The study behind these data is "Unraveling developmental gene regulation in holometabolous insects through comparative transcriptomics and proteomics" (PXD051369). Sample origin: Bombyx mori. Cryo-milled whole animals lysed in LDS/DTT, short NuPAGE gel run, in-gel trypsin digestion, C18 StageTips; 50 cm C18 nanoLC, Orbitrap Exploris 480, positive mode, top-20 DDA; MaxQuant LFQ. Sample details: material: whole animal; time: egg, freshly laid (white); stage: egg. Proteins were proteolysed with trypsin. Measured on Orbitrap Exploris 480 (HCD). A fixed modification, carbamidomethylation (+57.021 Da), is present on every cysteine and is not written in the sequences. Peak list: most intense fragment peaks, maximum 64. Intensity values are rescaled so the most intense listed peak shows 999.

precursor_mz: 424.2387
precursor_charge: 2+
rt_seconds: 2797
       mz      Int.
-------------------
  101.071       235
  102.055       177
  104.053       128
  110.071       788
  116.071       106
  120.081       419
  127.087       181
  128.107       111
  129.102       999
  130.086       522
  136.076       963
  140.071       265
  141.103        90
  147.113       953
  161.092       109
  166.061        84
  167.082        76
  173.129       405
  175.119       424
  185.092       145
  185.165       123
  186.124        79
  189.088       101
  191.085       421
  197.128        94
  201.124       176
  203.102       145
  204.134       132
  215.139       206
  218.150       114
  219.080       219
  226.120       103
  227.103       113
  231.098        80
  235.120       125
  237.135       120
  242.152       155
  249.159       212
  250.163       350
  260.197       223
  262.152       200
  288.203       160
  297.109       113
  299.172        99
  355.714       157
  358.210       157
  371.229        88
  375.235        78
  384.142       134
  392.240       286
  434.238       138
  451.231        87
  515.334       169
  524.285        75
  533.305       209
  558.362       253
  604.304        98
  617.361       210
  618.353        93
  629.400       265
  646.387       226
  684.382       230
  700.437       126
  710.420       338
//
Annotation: 147.113 is y1 | 260.197 is y2 | 558.362 is y5 | 629.400 is y6 | 700.437 is y7 | 219.080 is b2 | 129.102 is y1-H2O | 130.086 is y1-NH3 | 371.229 is y3-NH3 | 226.120 is b3-CH4SO | 524.285 is b6-CH4SO | 191.085 is a2 | 392.240 is precursor-CH4SO++ | 242.152 is AGL internal | 299.172 is GLQ internal | 101.071 is Q immonium | 104.053 is M immonium
Call: M(ox)AAGLQLK
Reliability: 0.99
Chemical formula: C36H66N10O11S
Theoretical neutral mass: 846.4633 Da
Error: -0.6 ppm
Backbone bonds with an ion: 5 of 7